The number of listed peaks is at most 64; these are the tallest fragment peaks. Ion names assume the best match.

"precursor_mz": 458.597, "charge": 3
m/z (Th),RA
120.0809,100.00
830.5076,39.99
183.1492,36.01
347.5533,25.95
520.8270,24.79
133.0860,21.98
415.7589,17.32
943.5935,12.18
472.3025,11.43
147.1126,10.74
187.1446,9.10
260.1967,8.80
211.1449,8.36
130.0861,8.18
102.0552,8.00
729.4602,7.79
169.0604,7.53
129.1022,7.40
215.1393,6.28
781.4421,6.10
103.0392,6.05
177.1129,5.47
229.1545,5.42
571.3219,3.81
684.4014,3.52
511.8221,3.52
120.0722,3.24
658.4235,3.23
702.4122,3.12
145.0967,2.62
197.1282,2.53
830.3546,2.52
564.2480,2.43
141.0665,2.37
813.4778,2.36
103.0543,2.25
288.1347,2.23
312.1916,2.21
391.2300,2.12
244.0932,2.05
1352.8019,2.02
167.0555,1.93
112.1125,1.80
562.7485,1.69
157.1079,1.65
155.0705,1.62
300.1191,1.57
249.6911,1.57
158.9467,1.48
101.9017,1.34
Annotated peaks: y1+ 147.1126; y2+ 260.1967; y5+ 658.4235; y6+ 729.4602; y7+ 830.5076; y7++ 415.7589; y8+ 943.5935; y8++ 472.3025; y9++ 520.8270; y9+++ 347.5533; y1-H2O+ 129.1022; y1-NH3+ 130.0861; y7-NH3+ 813.4778; y9-H2O++ 511.8221; b2-H2O+ 169.0604; a1+ 102.0552; int PI-CO 183.1492; int IT-CO 187.1446; int IT-H2O 197.1282; int PI 211.1449; int IT 215.1393; int PIT 312.1916; imm(F) 120.0809
Possible peptides:
#1 EGFPITAIREIK, probability 70%
#2 EGFPITALREIK, probability 30%
Leucine and isoleucine cannot be told apart here.
Precursor neutral mass: 1372.769 Da

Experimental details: Sample from Homo sapiens. Sample details: method: Q Exactive, LC-MS/MS. Protease: trypsin. For these spectra the fragmentation method was HCD.